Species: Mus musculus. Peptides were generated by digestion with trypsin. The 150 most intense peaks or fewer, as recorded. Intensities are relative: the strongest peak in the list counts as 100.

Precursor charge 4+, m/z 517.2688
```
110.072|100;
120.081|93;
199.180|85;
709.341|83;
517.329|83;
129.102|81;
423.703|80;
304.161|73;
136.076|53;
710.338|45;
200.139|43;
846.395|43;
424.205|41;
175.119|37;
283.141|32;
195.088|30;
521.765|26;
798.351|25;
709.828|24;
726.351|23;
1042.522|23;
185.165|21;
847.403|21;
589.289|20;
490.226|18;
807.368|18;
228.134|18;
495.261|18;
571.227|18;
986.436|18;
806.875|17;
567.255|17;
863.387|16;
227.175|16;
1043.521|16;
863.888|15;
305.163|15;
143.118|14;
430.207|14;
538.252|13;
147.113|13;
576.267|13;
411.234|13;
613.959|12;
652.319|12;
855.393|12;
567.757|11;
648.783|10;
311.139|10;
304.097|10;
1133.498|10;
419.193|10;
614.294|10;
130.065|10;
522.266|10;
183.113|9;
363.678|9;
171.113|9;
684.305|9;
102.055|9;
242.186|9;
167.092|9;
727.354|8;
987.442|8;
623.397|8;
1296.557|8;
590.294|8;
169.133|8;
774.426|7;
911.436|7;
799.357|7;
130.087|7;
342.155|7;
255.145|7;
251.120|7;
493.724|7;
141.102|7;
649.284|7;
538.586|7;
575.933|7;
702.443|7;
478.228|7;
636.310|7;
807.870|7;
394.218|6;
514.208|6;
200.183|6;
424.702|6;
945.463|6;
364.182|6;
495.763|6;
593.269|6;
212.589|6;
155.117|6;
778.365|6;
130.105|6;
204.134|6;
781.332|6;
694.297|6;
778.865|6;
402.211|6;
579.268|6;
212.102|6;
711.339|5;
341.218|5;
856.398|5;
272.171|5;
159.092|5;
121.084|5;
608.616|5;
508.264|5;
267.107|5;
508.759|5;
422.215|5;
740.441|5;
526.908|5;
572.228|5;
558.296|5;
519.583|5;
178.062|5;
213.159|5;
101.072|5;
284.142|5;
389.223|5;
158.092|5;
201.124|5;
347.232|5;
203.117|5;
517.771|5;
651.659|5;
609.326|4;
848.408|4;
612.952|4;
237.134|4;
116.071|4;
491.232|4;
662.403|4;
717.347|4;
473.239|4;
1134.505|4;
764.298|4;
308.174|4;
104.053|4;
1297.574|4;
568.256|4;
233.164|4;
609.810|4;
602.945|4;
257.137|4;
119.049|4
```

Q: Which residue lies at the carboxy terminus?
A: Arginine, R.

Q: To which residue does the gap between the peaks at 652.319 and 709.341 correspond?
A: With a residue mass of 57.021, glycine (G) matches the gap of 57.022.

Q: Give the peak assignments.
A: 175.119 [y1]; 508.264 [y3]; 652.319 [y5]; 709.341 [y6]; 846.395 [y7]; 423.703 [y7^2]; 945.463 [y8]; 473.239 [y8^2]; 1042.522 [y9]; 521.765 [y9^2]; 579.268 [y10^2]; 709.828 [y12^2]; 778.365 [y13^2]; 806.875 [y14^2]; 538.252 [y14^3]; 613.959 [y16^3]; 651.659 [y17^3]; 227.175 [b2]; 341.218 [b3]; 158.092 [y1-17]; 798.351 [y14-17^2]; 911.436 [y16-18^2]; 389.223 [b7-18^2]; 199.180 [a2]; 143.118 [IG-28 internal]; 167.092 [GH-28 internal]; 171.113 [IG internal]; 195.088 [GH internal]; 200.139 [IN-28 internal]; 228.134 [IN internal]; 237.134 [VH internal]; 308.174 [IGH internal]; 342.155 [GHF internal]; 422.215 [NIGH internal]; 110.072 [immonium H]; 120.081 [immonium F]; 159.092 [immonium W]; 121.084 [immonium F+i]; 200.183 [a2+i]; 424.205 [y7^2+i]; 522.266 [y9^2+i]; 538.586 [y14^3+i]; 614.294 [y16^3+i]; 710.338 [y6+i]; 711.339 [y6+2i]; 778.865 [y13^2+i]; 847.403 [y7+i]; 848.408 [y7+2i]; 1043.521 [y9+i]

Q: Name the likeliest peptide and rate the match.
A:
  LINIGHFNDPVHGGSWFR 0.90

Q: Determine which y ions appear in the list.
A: y1, y3, y5, y6, y7, y8, y9, y10, y12, y13, y14, y16 and y17.

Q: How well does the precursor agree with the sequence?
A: +8.6 ppm, based on a calculated m/z of 517.2643.

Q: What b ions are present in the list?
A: b2 and b3.

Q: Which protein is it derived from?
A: Sarcoplasmic/endoplasmic reticulum calcium ATPase 1 (Atp2a1, Q8R429), residues 273 to 290.